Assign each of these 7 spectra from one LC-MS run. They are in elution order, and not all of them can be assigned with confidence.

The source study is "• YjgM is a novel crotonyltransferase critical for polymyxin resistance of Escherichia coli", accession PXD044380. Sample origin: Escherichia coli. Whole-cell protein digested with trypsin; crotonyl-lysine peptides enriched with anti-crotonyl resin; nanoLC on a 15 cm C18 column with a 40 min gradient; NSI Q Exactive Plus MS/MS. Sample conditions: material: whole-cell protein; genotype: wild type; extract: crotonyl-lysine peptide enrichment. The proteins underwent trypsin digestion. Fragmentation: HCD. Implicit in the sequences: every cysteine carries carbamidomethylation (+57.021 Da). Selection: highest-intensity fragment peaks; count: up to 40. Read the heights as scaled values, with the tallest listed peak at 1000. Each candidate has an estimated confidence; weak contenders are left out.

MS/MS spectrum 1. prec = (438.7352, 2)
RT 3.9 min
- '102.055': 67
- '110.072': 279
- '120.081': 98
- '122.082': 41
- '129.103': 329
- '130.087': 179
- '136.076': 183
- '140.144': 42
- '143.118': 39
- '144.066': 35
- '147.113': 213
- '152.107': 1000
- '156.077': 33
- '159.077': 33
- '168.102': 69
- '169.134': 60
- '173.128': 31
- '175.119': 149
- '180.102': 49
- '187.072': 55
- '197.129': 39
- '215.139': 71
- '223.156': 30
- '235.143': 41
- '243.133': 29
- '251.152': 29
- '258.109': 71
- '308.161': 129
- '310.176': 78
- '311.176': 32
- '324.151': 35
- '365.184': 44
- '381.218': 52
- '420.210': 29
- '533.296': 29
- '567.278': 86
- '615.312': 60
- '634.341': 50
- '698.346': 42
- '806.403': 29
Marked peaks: 129.103 is y1-H2O, 147.113 is y1, 130.087 is y1-NH3, 215.139 is a2, 102.055 is imm. E, 634.341 is y6, 420.210 is y4, 533.296 is y5, 243.133 is b2
First choice: LETIEGSK, probability 70%
Observed mass: 875.456 Da

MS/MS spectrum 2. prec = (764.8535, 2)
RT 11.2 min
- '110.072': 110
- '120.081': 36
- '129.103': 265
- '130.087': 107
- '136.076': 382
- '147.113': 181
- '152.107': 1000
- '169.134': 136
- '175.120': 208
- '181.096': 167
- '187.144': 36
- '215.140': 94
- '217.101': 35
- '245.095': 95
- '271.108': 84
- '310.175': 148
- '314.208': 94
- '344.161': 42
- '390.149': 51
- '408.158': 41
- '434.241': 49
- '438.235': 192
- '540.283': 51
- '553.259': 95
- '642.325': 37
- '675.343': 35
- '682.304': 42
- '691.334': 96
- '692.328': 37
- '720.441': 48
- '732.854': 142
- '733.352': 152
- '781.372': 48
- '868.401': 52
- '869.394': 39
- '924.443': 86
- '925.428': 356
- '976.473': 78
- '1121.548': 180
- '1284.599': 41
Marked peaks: nothing assigned
First choice: none found
Observed mass: 1527.692 Da

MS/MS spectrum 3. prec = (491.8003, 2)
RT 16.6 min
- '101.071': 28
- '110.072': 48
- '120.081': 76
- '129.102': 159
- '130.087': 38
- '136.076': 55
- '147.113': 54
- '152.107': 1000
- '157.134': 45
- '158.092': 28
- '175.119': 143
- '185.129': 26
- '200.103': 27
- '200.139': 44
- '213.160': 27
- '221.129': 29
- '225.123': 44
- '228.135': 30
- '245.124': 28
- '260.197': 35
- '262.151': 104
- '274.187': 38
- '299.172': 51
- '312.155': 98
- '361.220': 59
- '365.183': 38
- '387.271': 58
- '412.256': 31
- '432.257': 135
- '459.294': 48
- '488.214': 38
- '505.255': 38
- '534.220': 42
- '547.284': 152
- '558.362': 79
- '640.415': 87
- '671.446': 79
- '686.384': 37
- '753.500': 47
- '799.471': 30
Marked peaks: 129.102 is y1-H2O, 312.155 is b2, 671.446 is y6, 558.362 is y5, 147.113 is y1, 459.294 is y4, 130.087 is y1-NH3, 260.197 is y2, 101.071 is imm. Q
First choice: DK(+68.03)IVAQIK, probability 90%
Modified residues: crotonylation on K2 | Intensity explained: 19% | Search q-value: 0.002 | Observed mass: 981.586 Da | Order taken from the database: D1-K2, A5-Q6

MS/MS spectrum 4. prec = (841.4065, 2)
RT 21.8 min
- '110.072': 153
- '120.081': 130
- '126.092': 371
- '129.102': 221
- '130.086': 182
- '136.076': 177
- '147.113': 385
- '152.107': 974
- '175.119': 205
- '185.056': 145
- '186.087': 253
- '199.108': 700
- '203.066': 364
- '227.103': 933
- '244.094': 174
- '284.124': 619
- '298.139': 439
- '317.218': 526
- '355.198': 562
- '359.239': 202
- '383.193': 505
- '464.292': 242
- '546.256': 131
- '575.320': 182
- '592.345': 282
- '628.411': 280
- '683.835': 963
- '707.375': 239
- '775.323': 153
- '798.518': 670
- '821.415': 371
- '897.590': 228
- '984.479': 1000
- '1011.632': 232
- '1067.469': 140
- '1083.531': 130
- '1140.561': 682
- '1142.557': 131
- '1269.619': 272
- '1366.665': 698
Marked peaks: nothing assigned
First choice: none found
Observed mass: 1680.798 Da

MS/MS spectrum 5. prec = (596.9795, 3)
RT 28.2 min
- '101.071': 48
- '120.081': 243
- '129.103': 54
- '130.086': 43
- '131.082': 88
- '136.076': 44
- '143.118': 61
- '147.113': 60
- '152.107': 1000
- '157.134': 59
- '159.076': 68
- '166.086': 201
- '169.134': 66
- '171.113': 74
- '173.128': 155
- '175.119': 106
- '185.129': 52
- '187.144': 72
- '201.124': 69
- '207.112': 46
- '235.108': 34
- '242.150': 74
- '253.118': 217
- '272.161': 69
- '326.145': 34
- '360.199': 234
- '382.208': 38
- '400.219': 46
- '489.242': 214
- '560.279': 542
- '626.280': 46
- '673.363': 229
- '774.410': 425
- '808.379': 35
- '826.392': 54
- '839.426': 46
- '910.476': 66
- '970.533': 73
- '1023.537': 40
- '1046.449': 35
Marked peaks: nothing assigned
First choice: unassigned
Observed mass: 1787.917 Da

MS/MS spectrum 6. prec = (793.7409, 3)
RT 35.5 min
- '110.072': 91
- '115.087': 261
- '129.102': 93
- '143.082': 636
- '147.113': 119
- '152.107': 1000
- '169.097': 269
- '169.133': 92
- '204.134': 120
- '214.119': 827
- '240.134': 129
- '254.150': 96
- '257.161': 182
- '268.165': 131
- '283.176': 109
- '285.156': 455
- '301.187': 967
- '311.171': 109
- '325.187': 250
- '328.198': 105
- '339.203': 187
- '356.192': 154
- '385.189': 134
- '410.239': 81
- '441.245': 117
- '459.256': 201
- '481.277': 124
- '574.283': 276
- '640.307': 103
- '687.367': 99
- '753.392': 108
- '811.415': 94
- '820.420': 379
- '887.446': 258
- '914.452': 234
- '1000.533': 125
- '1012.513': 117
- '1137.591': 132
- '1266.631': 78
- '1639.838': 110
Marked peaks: nothing assigned
First choice: no reliable match
Observed mass: 2378.201 Da

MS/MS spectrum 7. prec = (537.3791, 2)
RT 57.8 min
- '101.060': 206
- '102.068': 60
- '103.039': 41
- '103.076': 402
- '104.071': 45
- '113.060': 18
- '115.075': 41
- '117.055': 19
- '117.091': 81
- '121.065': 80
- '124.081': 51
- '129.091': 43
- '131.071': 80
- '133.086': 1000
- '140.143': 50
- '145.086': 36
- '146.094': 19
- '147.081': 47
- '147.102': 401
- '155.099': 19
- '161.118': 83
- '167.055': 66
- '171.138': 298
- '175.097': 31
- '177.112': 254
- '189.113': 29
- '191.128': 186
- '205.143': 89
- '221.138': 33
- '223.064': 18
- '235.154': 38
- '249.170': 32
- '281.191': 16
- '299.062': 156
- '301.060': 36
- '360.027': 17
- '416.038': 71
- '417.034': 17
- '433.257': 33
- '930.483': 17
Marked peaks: nothing assigned
First choice: unknown
Observed mass: 1072.744 Da